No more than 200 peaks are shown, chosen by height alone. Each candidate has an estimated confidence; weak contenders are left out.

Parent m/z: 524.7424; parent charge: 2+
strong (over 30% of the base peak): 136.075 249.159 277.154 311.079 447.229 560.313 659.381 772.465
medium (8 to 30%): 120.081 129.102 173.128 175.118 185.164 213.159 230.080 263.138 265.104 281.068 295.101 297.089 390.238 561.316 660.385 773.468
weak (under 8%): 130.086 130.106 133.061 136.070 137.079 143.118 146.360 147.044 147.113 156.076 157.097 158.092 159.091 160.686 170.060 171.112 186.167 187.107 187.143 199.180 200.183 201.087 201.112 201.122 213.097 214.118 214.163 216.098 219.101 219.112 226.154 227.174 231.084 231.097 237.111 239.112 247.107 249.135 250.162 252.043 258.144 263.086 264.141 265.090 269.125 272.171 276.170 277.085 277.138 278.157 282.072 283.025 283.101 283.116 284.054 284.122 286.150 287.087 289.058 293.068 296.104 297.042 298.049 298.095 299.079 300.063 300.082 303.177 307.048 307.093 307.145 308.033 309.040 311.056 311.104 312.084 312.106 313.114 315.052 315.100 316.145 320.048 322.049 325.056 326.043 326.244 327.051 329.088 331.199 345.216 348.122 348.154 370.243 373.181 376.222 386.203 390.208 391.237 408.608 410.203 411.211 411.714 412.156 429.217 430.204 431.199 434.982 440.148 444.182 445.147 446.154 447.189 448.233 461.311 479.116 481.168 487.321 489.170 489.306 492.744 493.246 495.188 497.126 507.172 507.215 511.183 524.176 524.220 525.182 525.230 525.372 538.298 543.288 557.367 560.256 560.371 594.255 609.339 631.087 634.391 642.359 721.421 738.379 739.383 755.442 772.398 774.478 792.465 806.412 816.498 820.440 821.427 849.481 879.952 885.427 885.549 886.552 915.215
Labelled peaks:
136.075 → immonium Y
263.138 → y2
120.081 → immonium F
247.107 → b2-CH4SO
137.079 → immonium Y 13C
311.104 → b2
440.148 → b3
264.141 → y2 13C
492.744 → p-CH4SO²⁺
738.379 → y6
609.339 → y5
511.183 → b4
493.246 → p-CH4SO²⁺ 13C
594.255 → b5-CH4SO
447.189 → b4-CH4SO
739.383 → y6 13C
538.298 → y4
312.106 → b2 13C
412.156 → a3
Match: YM[Oxidation]EAFKPF (prob. 0.40)

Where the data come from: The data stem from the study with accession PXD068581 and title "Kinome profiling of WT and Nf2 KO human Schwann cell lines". The sample analysed here came from Homo sapiens. Experimental condition: strain: hTERT ipn02.3 2lambda Schwann cell line; material: cultured Schwann cells; genotype: NF2 knockout; clone: NF2 knockout clone 3; medium: DMEM with 10% fetal bovine serum; extract: multiplexed kinase inhibitor bead (MIB) enrichment. Digestion of the proteins employed trypsin. Acquired on Q Exactive HF with HCD.